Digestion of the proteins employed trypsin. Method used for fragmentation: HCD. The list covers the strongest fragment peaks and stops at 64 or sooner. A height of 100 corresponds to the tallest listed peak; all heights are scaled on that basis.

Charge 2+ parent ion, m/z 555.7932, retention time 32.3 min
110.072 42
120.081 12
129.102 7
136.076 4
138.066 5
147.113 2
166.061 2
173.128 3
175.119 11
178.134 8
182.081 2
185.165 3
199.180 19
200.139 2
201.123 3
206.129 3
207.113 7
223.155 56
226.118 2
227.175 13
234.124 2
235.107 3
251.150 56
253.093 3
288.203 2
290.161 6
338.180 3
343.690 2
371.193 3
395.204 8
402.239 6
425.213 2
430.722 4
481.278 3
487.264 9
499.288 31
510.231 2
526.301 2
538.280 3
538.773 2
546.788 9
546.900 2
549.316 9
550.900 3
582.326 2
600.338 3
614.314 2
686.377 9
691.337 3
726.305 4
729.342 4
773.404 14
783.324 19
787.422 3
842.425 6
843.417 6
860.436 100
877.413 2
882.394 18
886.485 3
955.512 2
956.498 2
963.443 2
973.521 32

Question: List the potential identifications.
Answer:
  HLSSHFNLR (99%)

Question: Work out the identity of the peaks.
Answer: 110.072 imm(H) | 120.081 imm(F) | 173.128 int LS-CO | 175.119 y1 | 201.123 int LS | 223.155 a2 | 251.150 b2 | 288.203 y2 | 338.180 b3 | 343.690 y5++ | 425.213 b4 | 430.722 y7++ | 487.264 y8++ | 546.788 p-H2O++ | 549.316 y4 | 686.377 y5 | 773.404 y6 | 842.425 y7-H2O | 843.417 y7-NH3 | 860.436 y7 | 955.512 y8-H2O | 956.498 y8-NH3 | 973.521 y8

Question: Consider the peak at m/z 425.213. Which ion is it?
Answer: You are looking at b4 at m/z 425.213, which corresponds to the first 4 residues (HLSS), charge 1+.

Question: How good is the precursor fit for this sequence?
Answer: From the calculated m/z, 555.7938, an error of -1.1 ppm follows.

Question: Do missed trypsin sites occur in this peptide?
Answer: There are none.

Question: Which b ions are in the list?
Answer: b2, b3 and b4.